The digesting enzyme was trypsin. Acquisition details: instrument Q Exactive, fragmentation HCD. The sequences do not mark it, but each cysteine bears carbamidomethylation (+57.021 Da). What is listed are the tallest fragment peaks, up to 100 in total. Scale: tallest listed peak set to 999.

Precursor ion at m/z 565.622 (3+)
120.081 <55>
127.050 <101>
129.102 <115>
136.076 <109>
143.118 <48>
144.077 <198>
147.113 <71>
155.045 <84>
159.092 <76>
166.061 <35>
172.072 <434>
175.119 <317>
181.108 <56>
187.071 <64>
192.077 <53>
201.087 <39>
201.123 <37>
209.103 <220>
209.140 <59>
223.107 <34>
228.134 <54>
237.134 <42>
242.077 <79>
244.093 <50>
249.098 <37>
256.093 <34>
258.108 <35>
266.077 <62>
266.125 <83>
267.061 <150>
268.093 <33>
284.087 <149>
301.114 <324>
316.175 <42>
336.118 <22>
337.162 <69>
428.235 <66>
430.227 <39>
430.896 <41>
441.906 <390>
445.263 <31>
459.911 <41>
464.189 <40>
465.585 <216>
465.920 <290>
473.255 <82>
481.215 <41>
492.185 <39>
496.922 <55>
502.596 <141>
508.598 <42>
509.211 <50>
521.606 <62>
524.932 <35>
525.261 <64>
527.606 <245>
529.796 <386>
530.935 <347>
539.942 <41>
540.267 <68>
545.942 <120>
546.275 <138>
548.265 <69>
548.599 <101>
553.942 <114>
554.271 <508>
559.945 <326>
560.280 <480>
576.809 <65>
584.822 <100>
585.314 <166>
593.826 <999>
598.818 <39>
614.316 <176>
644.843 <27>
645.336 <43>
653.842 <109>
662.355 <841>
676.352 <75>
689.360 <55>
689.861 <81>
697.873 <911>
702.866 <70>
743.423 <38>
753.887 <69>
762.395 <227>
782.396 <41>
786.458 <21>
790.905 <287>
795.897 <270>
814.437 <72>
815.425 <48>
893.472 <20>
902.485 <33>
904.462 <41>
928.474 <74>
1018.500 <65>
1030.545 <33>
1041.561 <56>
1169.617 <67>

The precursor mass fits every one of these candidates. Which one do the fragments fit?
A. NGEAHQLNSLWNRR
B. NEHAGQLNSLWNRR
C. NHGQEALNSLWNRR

NGEAHQLNSLWNRR, labeled A.

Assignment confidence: very high
Annotation: y1 = 175.119, y3 = 445.263, y4^2 = 316.175, y7^2 = 473.255, y8^2 = 529.796, y9^2 = 593.826, y10^2 = 662.355, y11^2 = 697.873, y11^3 = 465.585, y12^2 = 762.395, y12^3 = 508.598, y13^2 = 790.905, y13^3 = 527.606, b2 = 172.072, b3 = 301.114, b5 = 509.211, y3-17 = 428.235, y4-17 = 614.316, y6-17 = 814.437, y7-17 = 928.474, y8-17 = 1041.561, y9-17 = 1169.617, y9-18^2 = 584.822, y9-17^2 = 585.314, y10-17^2 = 653.842, y11-17^2 = 689.360, y12-17^2 = 753.887, y13-17^2 = 782.396, b2-17 = 155.045, b3-17 = 284.087, b5-17 = 492.185, a2 = 144.077, a5 = 481.215, p-17^3 = 559.945, int AH-28 = 181.108, int GE = 187.071, int EA = 201.087, int SL = 201.123, int AH = 209.103, int LN = 228.134, int GEA = 258.108, int HQ = 266.125, int AHQ = 337.162, W immonium = 159.092, y11^3 M+1 = 465.920, p-17^3 M+1 = 560.280, y11-17^2 M+1 = 689.861